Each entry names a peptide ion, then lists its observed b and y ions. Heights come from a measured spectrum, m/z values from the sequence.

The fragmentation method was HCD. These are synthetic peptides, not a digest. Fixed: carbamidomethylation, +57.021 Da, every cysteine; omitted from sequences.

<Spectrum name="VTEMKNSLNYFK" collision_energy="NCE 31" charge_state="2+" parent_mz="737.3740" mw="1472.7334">
<mzs>1374.672 1327.635 1273.625 1180.567 1144.582 1017.503 1013.541 903.460 885.446 790.376 771.404 703.344 687.840 684.372 664.321 637.316 590.787 589.301 572.795 571.287 509.255 507.274 461.206 457.245 330.166 294.181 201.123 147.113</mzs>
<intensities>8 4 32 11 43 21 58 8 97 6 34 18 100 16 1 30 6 6 38 34 9 18 12 31 47 76 42 47</intensities>
<ion>"y11+" "b11+" "y10+" "b10+" "y9+" "b9+" "y8+" "b8+" "y7+" "b7+" "y6+" "b6+" "y11++" "y5+" "b11++" "y10++" "b10++" "b5+" "y9++" "y4+" "b9++" "y8++" "b4+" "y3+" "b3+" "y2+" "b2+" "y1+"</ion>
</Spectrum>

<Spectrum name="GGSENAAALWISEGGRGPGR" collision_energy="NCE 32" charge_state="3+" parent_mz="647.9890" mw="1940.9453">
<mzs>914.458 872.433 870.942 806.421 785.401 749.400 713.881 678.363 642.844 586.302 516.205 493.262 436.720 386.215 331.125 328.683 202.082 175.119</mzs>
<intensities>9 4 11 55 3 50 100 68 36 27 3 7 5 3 4 3 6 7</intensities>
<ion>"y18++" "y9+" "y17++" "y16++" "y8+" "y15++" "y14++" "y13++" "y12++" "y11++" "b6+" "y10++" "y9++" "y4+" "b4+" "y7++" "b3+" "y1+"</ion>
</Spectrum>

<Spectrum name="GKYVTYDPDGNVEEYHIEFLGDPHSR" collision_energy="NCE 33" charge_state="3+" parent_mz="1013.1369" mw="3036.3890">
<mzs>1307.649 1170.590 1106.009 1057.506 1057.482 1039.473 999.969 928.464 827.393 781.395 668.311 654.328 549.303 496.263 448.255 349.187 262.151 186.124 175.119</mzs>
<intensities>6 9 4 13 13 1 2 7 4 4 6 1 2 100 6 15 3 18 7</intensities>
<ion>"y11+" "y10+" "y19++" "y9+" "y18++" "b9+" "y17++" "y8+" "b7+" "y7+" "y6+" "y11++" "b5+" "y4+" "b4+" "b3+" "y2+" "b2+" "y1+"</ion>
</Spectrum>

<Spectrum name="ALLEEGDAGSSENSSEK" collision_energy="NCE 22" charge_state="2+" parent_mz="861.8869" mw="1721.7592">
<mzs>1425.561 1296.519 1167.476 1110.455 995.428 943.437 924.391 867.369 856.405 799.383 780.337 769.826 728.346 713.284 693.305 613.319 564.262 556.298 450.219 427.255 363.187 298.213 276.155 185.128 147.113</mzs>
<intensities>11 33 61 15 41 12 100 30 98 50 42 23 29 10 10 18 17 48 20 61 21 63 11 69 23</intensities>
<ion>"y14+" "y13+" "y12+" "y11+" "y10+" "b10+" "y9+" "y8+" "b9+" "b8+" "y7+" "y15++" "b7+" "y14++" "y6+" "b6+" "y5+" "b5+" "y4+" "b4+" "y3+" "b3+" "y2+" "b2+" "y1+"</ion>
</Spectrum>

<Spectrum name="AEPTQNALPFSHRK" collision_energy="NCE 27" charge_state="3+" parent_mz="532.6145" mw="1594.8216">
<mzs>1069.590 955.547 884.510 771.426 712.326 698.378 674.373 649.852 599.328 535.299 527.305 478.277 442.759 440.273 386.217 303.214 264.156 201.087 147.113</mzs>
<intensities>1 1 2 21 1 100 2 11 9 3 3 1 1 1 12 1 1 18 1</intensities>
<ion>"y9+" "y8+" "y7+" "y6+" "b7+" "y12++" "y5+" "y11++" "y10++" "y9++" "y4+" "y8++" "y7++" "y3+" "y6++" "y2+" "y4++" "b2+" "y1+"</ion>
</Spectrum>

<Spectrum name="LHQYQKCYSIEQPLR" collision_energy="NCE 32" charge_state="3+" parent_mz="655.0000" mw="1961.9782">
<mzs>1293.662 1165.567 1005.536 925.454 856.925 842.473 798.426 792.896 755.441 711.364 670.331 642.357 604.779 561.263 542.272 513.314 479.732 385.256 379.209 257.161 251.150 175.119</mzs>
<intensities>7 17 31 7 11 49 8 8 25 7 12 51 7 12 10 25 4 31 33 4 100 38</intensities>
<ion>"y10+" "y9+" "y8+" "y14++" "y13++" "y7+" "b6+" "y12++" "y6+" "y11++" "b5+" "y5+" "b9++" "b8++" "b4+" "y4+" "b7++" "y3+" "b3+" "y4++" "b2+" "y1+"</ion>
</Spectrum>

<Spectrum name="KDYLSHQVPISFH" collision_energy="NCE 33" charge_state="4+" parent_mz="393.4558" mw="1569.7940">
<mzs>971.495 872.426 744.367 607.309 600.314 534.777 526.270 520.277 503.261 486.251 436.717 407.193 390.177 372.687 303.145 300.661 244.129 195.592 156.077</mzs>
<intensities>1 3 15 2 2 1 1 1 6 22 69 9 40 10 11 4 3 1 100</intensities>
<ion>"b8+" "b7+" "b6+" "b5+" "y5+" "b9++" "y9++" "b4+" "y4+" "b8++" "b7++" "b3+" "y3+" "b6++" "y2+" "y5++" "b2+" "y3++" "y1+"</ion>
</Spectrum>

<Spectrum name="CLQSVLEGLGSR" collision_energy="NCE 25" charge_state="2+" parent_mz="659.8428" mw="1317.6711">
<mzs>1158.648 1057.535 1045.564 1000.513 917.505 887.429 830.473 731.405 701.365 618.321 588.281 579.828 523.285 489.278 489.213 432.257 402.181 319.172 274.122 262.151 175.119</mzs>
<intensities>2 1 83 4 86 3 29 100 8 39 13 3 11 37 11 5 43 23 49 5 2</intensities>
<ion>"y11+" "b10+" "y10+" "b9+" "y9+" "b8+" "y8+" "y7+" "b6+" "y6+" "b5+" "y11++" "y10++" "y5+" "b4+" "y4+" "b3+" "y3+" "b2+" "y2+" "y1+"</ion>
</Spectrum>

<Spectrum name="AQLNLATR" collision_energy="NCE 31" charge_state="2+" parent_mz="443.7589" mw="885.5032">
<mzs>815.473 687.415 574.331 460.288 427.230 408.240 347.204 313.187 276.167 200.103 175.119</mzs>
<intensities>1 100 43 13 1 1 16 3 6 44 5</intensities>
<ion>"y7+" "y6+" "y5+" "y4+" "b4+" "y7++" "y3+" "b3+" "y2+" "b2+" "y1+"</ion>
</Spectrum>

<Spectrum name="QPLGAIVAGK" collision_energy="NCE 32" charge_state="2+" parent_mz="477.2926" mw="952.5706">
<mzs>825.519 807.472 728.466 615.382 580.345 558.361 487.324 413.263 374.240 364.737 339.203 275.171 244.166 226.119 204.134 147.113</mzs>
<intensities>2 8 58 100 1 27 45 8 50 5 4 84 1 1 63 25</intensities>
<ion>"y9+" "b9+" "y8+" "y7+" "b6+" "y6+" "y5+" "y9++" "y4+" "y8++" "b3+" "y3+" "y5++" "b2+" "y2+" "y1+"</ion>
</Spectrum>

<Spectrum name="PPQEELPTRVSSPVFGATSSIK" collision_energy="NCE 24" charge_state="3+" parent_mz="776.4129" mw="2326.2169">
<mzs>1115.589 1091.063 1067.063 1034.521 1006.557 1003.034 947.489 938.512 896.965 873.991 861.446 832.936 817.449 810.436 759.402 709.867 694.341 663.367 661.341 581.257 574.309 524.775 503.782 452.214 347.229 323.171 260.197 195.113 147.113</mzs>
<intensities>58 26 40 59 44 52 28 56 48 57 31 25 96 44 95 41 62 41 56 41 23 33 27 39 20 25 45 36 100</intensities>
<ion>"y21++" "b21++" "y20++" "b20++" "y10+" "y19++" "b18++" "y18++" "b17++" "y17++" "b16++" "b15++" "y16++" "y8+" "b14++" "b13++" "b6+" "y7+" "b12++" "b5+" "b10++" "b9++" "y10++" "b4+" "y3+" "b3+" "y2+" "b2+" "y1+"</ion>
</Spectrum>

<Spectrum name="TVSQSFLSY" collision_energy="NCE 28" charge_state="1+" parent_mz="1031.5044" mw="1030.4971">
<mzs>850.430 831.388 763.398 744.356 650.314 616.298 529.266 503.246 416.214 382.197 288.155 269.113 201.123 182.081</mzs>
<intensities>24 19 53 15 100 19 15 87 42 22 21 40 90 7</intensities>
<ion>"b8+" "y7+" "b7+" "y6+" "b6+" "y5+" "y4+" "b5+" "b4+" "y3+" "b3+" "y2+" "b2+" "y1+"</ion>
</Spectrum>

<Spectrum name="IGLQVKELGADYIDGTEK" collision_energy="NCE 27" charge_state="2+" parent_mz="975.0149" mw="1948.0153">
<mzs>1802.917 1673.875 1665.833 1537.774 1515.805 1438.706 1400.778 1310.611 1287.694 1181.568 1124.631 1068.484 1011.463 1009.604 940.426 938.567 918.473 889.962 881.545 833.420 825.399 786.917 769.391 768.461 758.406 719.857 662.336 644.351 639.419 549.251 511.324 434.225 412.255 377.203 284.197 276.155 171.113 147.113</mzs>
<intensities>6 8 3 41 39 92 12 76 11 63 24 100 21 13 20 16 30 18 53 17 42 4 9 42 4 10 15 4 20 38 47 87 44 7 14 13 5 13</intensities>
<ion>"b17+" "b16+" "y15+" "y14+" "b14+" "y13+" "b13+" "y12+" "b12+" "y11+" "b11+" "y10+" "y9+" "b10+" "y8+" "b9+" "y17++" "y16++" "b8+" "y15++" "y7+" "b15++" "y14++" "b7+" "b14++" "y13++" "y6+" "b12++" "b6+" "y5+" "b5+" "y4+" "b4+" "y3+" "b3+" "y2+" "b2+" "y1+"</ion>
</Spectrum>